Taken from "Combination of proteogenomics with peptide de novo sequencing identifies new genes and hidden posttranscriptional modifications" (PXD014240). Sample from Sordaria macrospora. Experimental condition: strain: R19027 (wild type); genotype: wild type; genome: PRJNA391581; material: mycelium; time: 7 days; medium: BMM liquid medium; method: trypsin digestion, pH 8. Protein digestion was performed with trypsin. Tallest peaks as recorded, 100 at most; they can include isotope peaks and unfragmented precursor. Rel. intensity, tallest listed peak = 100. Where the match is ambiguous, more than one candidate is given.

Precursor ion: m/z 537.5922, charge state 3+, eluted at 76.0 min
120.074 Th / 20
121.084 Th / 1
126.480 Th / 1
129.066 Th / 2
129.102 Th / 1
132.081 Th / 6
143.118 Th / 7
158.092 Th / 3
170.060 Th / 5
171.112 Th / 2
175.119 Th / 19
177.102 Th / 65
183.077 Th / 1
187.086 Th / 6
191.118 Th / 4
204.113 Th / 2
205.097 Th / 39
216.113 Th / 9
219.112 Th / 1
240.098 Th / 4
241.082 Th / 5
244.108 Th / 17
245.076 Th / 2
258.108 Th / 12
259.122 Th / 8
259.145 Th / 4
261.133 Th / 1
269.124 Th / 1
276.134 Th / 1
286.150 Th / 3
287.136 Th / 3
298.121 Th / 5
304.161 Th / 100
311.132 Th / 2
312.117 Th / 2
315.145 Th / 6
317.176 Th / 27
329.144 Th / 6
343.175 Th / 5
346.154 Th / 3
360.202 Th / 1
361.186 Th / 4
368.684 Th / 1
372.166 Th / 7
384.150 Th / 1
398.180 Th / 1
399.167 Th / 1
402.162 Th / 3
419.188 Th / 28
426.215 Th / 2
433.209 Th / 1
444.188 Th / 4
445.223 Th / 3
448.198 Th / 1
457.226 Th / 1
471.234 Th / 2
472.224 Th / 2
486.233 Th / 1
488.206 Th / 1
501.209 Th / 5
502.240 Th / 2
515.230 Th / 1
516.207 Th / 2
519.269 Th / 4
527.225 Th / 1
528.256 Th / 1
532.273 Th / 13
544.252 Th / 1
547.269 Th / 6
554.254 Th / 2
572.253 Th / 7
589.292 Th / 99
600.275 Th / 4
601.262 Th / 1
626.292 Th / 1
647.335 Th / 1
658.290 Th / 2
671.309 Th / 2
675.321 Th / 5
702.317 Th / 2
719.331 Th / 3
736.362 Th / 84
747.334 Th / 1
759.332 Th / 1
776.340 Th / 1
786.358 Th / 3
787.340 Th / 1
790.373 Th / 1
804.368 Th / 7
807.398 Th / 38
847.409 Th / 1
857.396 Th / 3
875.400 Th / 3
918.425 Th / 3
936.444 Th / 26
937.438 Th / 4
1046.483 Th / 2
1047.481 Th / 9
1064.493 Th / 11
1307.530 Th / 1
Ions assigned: 143.118 GL-28 internal, 158.092 y1-17, 171.112 GL internal, 175.119 y1, 177.102 a2, 187.086 b2-18, 191.118 AF-28 internal, 205.097 b2, 216.113 GW-28 internal, 219.112 AF internal, 240.098 QE-18 internal, 244.108 GW internal, 245.076 DE internal, 258.108 QE internal, 276.134 AFG internal, 286.150 b3-18, 287.136 y2-17, 304.161 b3, 311.132 QEA-18 internal, 315.145 WQ internal, 329.144 QEA internal, 343.175 b4-18, 361.186 b4, 368.684 y6^2, 372.166 GWQ internal, 402.162 y3-17, 419.188 y3, 433.209 FGLD internal, 444.188 WQE internal, 471.234 VGWQ internal, 501.209 GWQE internal, 519.269 a5, 532.273 y4, 547.269 b5, 589.292 y5, 658.290 b6-17, 675.321 b6, 719.331 y6-17, 736.362 y6, 786.358 b7-18, 787.340 b7-17, 790.373 y7-17, 804.368 b7, 807.398 y7, 847.409 a8, 857.396 b8-18, 875.400 b8, 918.425 y8-18, 936.444 y8, 1046.483 y9-18, 1047.481 y9-17, 1064.493 y9
Ranking:
- GFVGWQEAFGLDER | 99%
Intensity explained: 82%; Bonds covered: 11 of 13; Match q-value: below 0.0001; Protein match: Rhodanese domain-containing protein (SMACR_00776, A0A8S9A3G7); Taxon: Sordaria macrospora